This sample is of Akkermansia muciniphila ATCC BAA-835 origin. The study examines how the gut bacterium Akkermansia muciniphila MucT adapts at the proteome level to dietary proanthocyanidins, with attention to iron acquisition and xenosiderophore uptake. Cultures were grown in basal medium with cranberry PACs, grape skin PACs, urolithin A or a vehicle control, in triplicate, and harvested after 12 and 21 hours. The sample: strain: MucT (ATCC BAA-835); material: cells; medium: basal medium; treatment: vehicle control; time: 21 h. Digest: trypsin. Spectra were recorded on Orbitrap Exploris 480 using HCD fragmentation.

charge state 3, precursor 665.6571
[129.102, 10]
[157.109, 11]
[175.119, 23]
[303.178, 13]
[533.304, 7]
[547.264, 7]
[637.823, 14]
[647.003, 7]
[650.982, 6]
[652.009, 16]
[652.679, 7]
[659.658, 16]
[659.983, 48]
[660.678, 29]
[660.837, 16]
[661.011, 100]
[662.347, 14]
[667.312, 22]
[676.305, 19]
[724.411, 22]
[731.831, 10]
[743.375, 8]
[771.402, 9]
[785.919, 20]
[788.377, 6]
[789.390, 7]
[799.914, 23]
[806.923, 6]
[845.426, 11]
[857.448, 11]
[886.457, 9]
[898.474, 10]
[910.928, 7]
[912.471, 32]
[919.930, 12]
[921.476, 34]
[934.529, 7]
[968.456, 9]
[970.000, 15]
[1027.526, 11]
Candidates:
#1 RGGFEEIGSREDELTGSR (90%)
Molecular formula: C81H131N27O32
Calculated monoisotopic mass: 1993.9453 Da
Bonds covered: 8 of 17
Residues whose order the peaks leave open: G2-E5, G8-D12, T15-S17
Marked peaks:
[129.102, 10] none
[157.109, 11] y(1)-H2O
[175.119, 23] y(1)
[303.178, 13] none
[533.304, 7] y(5)
[547.264, 7] b(5)
[637.823, 14] none
[647.003, 7] none
[650.982, 6] none
[652.009, 16] none
[652.679, 7] none
[659.658, 16] p-H2O+++
[659.983, 48] p-NH3+++
[660.678, 29] none
[660.837, 16] none
[661.011, 100] none
[662.347, 14] y(6)
[667.312, 22] b(12)++
[676.305, 19] b(6)
[724.411, 22] none
[731.831, 10] b(13)++
[743.375, 8] none
[771.402, 9] none
[785.919, 20] none
[788.377, 6] b(14)++
[789.390, 7] b(7)
[799.914, 23] none
[806.923, 6] none
[845.426, 11] none
[857.448, 11] none
[886.457, 9] none
[898.474, 10] none
[910.928, 7] b(17)++
[912.471, 32] none
[919.930, 12] y(17)++
[921.476, 34] none
[934.529, 7] none
[968.456, 9] none
[970.000, 15] none
[1027.526, 11] none